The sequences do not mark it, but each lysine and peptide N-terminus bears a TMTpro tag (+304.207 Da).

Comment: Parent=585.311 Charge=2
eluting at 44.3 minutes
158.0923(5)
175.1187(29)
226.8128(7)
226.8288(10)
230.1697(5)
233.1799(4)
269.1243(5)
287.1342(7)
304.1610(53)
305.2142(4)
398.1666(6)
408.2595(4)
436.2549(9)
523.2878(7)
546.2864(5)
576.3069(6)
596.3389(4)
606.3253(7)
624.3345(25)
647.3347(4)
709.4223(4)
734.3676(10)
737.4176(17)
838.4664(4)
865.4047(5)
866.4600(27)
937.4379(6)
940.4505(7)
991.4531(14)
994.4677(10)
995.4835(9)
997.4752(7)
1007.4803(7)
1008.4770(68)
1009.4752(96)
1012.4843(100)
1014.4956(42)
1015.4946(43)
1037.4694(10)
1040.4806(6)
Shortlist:
1. MSTIEER	99%
Molecular formula: C42[13C]7H85N11[15N]2O17S
Intensity explained: 33%
Backbone bonds with an ion: 6 of 6
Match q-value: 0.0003
Observed mass: 1168.607 Da
Labelled peaks: 158.0923 y_1-17; 175.1187 y_1; 287.1342 y_2-17; 304.1610 y_2; 305.2142 whole tag; 408.2595 a_1; 436.2549 b_1; 523.2878 b_2; 546.2864 y_4; 576.3069 prec-18^2; 596.3389 a_3; 606.3253 b_3-18; 624.3345 b_3; 647.3347 y_5; 709.4223 a_4; 734.3676 y_6; 737.4176 b_4; 838.4664 a_5; 866.4600 b_5

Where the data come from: Cleaved with trypsin. Tandem mass spectra were obtained on Orbitrap Fusion Lumos.